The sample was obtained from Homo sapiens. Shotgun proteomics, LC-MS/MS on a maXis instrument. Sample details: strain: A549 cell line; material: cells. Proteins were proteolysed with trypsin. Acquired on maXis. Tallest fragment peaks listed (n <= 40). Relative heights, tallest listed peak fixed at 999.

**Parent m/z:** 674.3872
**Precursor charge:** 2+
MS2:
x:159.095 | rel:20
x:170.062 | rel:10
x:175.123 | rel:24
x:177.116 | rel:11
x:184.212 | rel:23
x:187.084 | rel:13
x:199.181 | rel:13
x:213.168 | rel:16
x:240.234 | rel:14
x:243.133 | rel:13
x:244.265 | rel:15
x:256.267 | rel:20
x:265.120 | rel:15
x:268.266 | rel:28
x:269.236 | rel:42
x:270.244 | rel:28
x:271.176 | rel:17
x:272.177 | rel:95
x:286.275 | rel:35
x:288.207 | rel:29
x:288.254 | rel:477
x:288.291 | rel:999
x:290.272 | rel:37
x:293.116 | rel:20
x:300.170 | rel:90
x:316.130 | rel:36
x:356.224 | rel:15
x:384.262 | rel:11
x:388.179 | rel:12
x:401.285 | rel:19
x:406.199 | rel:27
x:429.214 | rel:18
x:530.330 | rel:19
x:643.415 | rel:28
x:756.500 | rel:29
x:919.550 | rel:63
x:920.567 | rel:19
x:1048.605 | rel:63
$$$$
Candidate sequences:
1. LWEYLLELLR	0.99
Elemental formula: C66H102N14O16
Mass error: +0.0 ppm
Matched intensity: 16%
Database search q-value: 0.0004
Species: Homo sapiens
Precursor neutral mass: 1346.760 Da
Explained peaks: {"401.285": "y3", "530.330": "y4", "643.415": "y5", "756.500": "y6", "1048.605": "y8", "300.170": "b2", "429.214": "b3", "271.176": "y2-NH3", "384.262": "y3-NH3", "272.177": "a2"}